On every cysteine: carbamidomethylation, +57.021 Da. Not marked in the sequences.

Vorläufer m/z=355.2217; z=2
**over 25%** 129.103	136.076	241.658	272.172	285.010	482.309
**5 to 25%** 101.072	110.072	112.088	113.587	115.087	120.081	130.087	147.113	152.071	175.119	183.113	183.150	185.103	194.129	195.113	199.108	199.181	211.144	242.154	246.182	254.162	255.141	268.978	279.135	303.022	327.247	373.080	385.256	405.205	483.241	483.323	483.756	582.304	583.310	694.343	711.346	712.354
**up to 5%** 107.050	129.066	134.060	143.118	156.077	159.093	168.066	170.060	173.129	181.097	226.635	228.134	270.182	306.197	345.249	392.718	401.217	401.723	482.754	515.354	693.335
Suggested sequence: AGVPIPR, fairly high, 95%
Chemical formula: C32H56N10O8; Theoretical neutral mass: 708.4283 Da; Explained intensity: 31%; Bonds covered: 5 of 6; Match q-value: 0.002; Protein: Filamin-A (FLNA, P21333); Residues: 461-467; Species: Homo sapiens; Observed mass: 708.429 Da; Termini: one end was not made by the enzyme
Labelled peaks:
m/z 101.072: a2
m/z 112.088: immonium R-NH3
m/z 129.066: b2
m/z 175.119: y1
m/z 228.134: b3
m/z 241.658: y4^2
m/z 254.162: y2-H2O
m/z 272.172: y2
m/z 385.256: y3
m/z 482.309: y4

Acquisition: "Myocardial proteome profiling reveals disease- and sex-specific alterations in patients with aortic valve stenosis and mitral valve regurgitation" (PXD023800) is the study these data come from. The specimen is from Homo sapiens. Recorded for this sample: run type: pooled QC; method: Q Exactive HF-X, label-free data-dependent acquisition, unfractionated. Digest: trypsin. Note that fragmentation was by HCD.